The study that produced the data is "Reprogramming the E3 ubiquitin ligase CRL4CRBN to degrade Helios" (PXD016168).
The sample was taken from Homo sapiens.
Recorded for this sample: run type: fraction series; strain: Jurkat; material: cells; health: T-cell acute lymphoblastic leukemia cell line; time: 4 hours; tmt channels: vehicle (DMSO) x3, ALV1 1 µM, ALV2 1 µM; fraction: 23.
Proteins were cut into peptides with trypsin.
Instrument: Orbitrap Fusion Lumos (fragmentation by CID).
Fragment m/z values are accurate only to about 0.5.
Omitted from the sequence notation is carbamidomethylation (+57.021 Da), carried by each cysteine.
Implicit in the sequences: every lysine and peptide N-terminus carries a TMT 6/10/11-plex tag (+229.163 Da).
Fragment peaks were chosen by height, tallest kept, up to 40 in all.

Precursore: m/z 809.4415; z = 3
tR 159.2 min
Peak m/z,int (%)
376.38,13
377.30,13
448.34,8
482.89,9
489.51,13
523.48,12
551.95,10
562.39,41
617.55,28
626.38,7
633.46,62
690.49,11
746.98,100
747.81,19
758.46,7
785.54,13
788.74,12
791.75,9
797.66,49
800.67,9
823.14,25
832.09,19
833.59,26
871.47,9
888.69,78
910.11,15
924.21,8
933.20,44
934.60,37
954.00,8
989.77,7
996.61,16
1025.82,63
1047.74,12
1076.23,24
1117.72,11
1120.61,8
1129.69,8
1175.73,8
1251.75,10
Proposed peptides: {"TIFASNTSSLQITSIANATTR": 0.90}
Modifications: only the fixed ones
Formula: C101[13C]4H177N28[15N]O36
Monoisotopic mass: 2425.3016 Da
Precursor mass error: +0.5 ppm
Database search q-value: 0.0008
From protein: Hydroxyacyl-coenzyme A dehydrogenase, mitochondrial (HADH, Q16836)
Observed mass: 2425.303 Da
Residues whose order the peaks leave open: T1-T7, S8-L10, S14-I15, T20-R21
Ion assignments: 377.30 [y3]; 448.34 [y4]; 482.89 [b7^2]; 562.39 [y5]; 617.55 [b10-H2O^2]; 626.38 [b10^2]; 633.46 [y6]; 690.49 [b11^2]; 746.98 [b12^2]; 788.74 [b13-H2O^2]; 797.66 [b13^2]; 832.09 [b14-H2O^2]; 833.59 [y8]; 888.69 [b15-H2O^2]; 924.21 [b16-H2O^2]; 933.20 [b16^2]; 934.60 [y9]; 1025.82 [b18^2]; 1047.74 [y10]; 1076.23 [b19^2]; 1117.72 [b20-H2O^2]; 1120.61 [b9-H2O]; 1175.73 [y11]; 1251.75 [b10]